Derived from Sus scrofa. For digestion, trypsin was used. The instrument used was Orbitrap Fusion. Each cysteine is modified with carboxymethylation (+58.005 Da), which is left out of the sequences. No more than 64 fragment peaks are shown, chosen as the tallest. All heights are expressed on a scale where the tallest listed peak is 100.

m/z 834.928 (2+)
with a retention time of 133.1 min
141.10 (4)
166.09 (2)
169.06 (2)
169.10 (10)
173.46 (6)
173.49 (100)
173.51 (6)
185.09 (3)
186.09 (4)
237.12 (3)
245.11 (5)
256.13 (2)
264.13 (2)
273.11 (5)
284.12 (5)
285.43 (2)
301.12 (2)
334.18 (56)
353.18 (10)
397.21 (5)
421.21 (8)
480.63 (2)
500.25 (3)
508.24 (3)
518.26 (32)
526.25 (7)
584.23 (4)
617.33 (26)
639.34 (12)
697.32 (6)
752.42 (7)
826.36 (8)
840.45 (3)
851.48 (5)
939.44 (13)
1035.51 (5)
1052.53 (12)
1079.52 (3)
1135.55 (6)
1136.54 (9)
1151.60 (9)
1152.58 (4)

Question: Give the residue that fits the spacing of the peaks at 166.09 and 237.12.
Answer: The gap equals 71.03 and corresponds to alanine (A), which has a residue mass of 71.04.

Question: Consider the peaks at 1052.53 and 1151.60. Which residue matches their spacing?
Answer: That is a gap of 99.07, so it matches valine (V) (residue mass 99.07).

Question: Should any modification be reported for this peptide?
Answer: No, none.

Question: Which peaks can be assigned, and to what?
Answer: 334.18 (y3) | 518.26 (y5) | 617.33 (y6) | 939.44 (b9) | 1052.53 (b10) | 639.34 (int(PGELEL)) | 169.10 (int(PA)) | 353.18 (int(PSPA)) | 1151.60 (b11) | 826.36 (b8) | 421.21 (y4) | 526.25 (int(PGELE)) | 697.32 (b7) | 1035.51 (b10-NH3) | 284.12 (int(ADP)) | 397.21 (int(PGEL)) | 141.10 (int(PA-CO)) | 186.09 (b2) | 584.23 (b6) | 500.25 (y5-H2O) | 185.09 (int(PS)) | 237.12 (y2) | 301.12 (b3) | 169.06 (b2-NH3) | 256.13 (int(SPA)) | 166.09 (y1)

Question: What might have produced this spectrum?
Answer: {"NADPGELELIVPSPAF": "very strong"}